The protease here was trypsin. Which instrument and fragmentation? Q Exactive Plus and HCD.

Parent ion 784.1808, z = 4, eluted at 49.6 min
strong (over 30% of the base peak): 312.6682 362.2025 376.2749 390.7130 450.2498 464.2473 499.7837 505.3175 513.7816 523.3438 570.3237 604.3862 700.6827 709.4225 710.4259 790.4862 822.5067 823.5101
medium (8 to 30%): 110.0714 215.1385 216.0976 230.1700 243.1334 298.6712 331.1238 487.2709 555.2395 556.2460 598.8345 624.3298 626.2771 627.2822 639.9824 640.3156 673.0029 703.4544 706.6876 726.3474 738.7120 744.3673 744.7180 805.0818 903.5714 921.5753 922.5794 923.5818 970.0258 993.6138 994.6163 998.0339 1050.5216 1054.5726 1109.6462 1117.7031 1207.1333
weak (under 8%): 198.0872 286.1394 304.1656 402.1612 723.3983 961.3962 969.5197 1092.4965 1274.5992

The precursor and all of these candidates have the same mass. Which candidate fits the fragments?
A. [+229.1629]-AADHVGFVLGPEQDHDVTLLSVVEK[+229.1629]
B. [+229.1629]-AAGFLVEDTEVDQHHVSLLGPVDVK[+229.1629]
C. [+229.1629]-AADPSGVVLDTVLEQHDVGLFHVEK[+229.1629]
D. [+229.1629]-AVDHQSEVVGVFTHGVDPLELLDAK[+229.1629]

The peptide is [+229.1629]-AADHVGFVLGPEQDHDVTLLSVVEK[+229.1629] (A). b and y ions that find a matching peak: 23 for A, 1 for B, 4 for C and 2 for D.

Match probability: 99%
Peak assignments:
H immonium	110.0714
int TL	215.1385
intact tag	230.1700
int VGF	304.1656
b4++	312.6682
b5++	362.2025
y1+	376.2749
b6++	390.7130
b7++	464.2473
b3+	487.2709
y2+	505.3175
b8++	513.7816
b9++	570.3237
b10++	598.8345
y3+	604.3862
b4+	624.3298
b16+++	639.9824
b16+++ M+1	640.3156
b17+++	673.0029
y4+	703.4544
b18+++	706.6876
b5+	723.3983
y5+	790.4862
y6+	903.5714
y15++	969.5197
y15++ M+1	970.0258
y16++	998.0339
b18-H2O++	1050.5216
y17++	1054.5726
y8+	1117.7031